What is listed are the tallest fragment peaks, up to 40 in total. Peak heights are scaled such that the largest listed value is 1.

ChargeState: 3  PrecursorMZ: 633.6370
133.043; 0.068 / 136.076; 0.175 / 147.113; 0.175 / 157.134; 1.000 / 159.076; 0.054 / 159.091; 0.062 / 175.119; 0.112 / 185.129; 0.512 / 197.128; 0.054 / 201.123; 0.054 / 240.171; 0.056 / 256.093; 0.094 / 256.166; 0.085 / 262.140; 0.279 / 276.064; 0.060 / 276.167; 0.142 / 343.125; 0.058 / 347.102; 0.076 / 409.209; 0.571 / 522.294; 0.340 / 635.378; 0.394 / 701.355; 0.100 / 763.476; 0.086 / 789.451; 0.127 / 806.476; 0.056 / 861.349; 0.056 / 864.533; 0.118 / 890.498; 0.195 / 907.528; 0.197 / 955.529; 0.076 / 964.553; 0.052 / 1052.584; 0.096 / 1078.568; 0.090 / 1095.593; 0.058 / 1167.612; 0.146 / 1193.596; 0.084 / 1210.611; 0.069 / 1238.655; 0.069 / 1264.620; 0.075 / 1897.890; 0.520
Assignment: AIASDC[Carbamidomethyl]ADGMTK[Carbamyl]LIFDK [90%]
Mods: carbamidomethylation on C6 and carbamylation on K12; Calculated mass: 1897.8914 Da; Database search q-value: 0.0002; Observed mass: 1897.889 Da
Matched peaks:
ion	m/z
imm. C(cam)	133.043
y1	147.113
a2	157.134
internal AS	159.076
b2	185.129
b3	256.166
y2	262.140
internal DC[Carbamidomethyl]	276.064
internal DC[Carbamidomethyl]A	347.102
y3	409.209
y4	522.294
y5	635.378
y6-NH3	789.451
y6	806.476
b9	861.349
y7-NH3	890.498
y7	907.528
y9-NH3	1078.568
y9	1095.593
y10-NH3	1193.596
y10	1210.611
y11-NH3	1264.620

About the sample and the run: The sample derives from Enterobacter cloacae. Experimental condition: strain: ATCC 23355; material: cell lysate; extract: streptavidin enrichment of click-labelled proteins. Proteolysis was carried out with trypsin. The data come from Q Exactive Plus. Fragment m/z values are singly charged equivalents where a charge could be assigned, and as recorded otherwise.